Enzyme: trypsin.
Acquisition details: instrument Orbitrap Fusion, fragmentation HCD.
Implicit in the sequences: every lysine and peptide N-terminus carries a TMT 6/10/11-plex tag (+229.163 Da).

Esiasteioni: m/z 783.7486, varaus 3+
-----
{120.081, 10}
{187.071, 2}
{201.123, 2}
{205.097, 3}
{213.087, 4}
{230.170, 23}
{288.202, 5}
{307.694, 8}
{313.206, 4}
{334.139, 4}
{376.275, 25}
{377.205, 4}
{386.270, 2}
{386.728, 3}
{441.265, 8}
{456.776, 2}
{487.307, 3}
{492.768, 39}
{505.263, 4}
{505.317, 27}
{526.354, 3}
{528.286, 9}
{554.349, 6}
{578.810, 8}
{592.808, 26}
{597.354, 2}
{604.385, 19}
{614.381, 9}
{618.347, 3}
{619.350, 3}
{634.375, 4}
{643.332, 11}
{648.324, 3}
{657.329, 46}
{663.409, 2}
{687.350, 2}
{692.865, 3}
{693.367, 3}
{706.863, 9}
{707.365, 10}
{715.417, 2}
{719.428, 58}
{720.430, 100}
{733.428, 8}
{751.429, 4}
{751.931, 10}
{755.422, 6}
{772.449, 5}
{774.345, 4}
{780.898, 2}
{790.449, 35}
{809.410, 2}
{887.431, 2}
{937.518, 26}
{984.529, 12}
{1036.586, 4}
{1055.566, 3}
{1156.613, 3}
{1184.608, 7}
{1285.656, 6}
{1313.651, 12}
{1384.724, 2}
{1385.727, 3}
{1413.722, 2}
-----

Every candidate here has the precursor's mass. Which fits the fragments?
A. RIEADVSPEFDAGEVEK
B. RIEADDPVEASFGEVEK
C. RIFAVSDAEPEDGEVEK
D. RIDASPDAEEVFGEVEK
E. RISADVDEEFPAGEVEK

Option D.

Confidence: secure
Peaks accounted for: 376.275 = y1 +K; 505.317 = y2 +E; 604.385 = y3 +V; 733.428 = y4 +E; 790.449 = y5 +G; 937.518 = y6 +F; 1036.586 = y7 +V; 386.270 = b1 +R; 614.381 = b3 +ID; 307.694 = b3²⁺; 772.449 = b5 +AS; 386.728 = b5²⁺; 984.529 = b7 +PD; 492.768 = b7²⁺; 1055.566 = b8 +A; 528.286 = b8²⁺; 1184.608 = b9 +E; 592.808 = b9²⁺; 1313.651 = b10 +E; 657.329 = b10²⁺; 706.863 = b11²⁺ +V; 487.307 = y2-H2O; 715.417 = y4-H2O; 597.354 = b3-NH3; 755.422 = b5-NH3; 648.324 = b10-H2O²⁺; 1156.613 = a9; 1285.656 = a10; 187.071 = int. DA; 205.097 = int. FG; 213.087 = int. PD; 334.139 = int. FGE; 120.081 = immonium F; 230.170 = tag ion; 707.365 = b11²⁺+i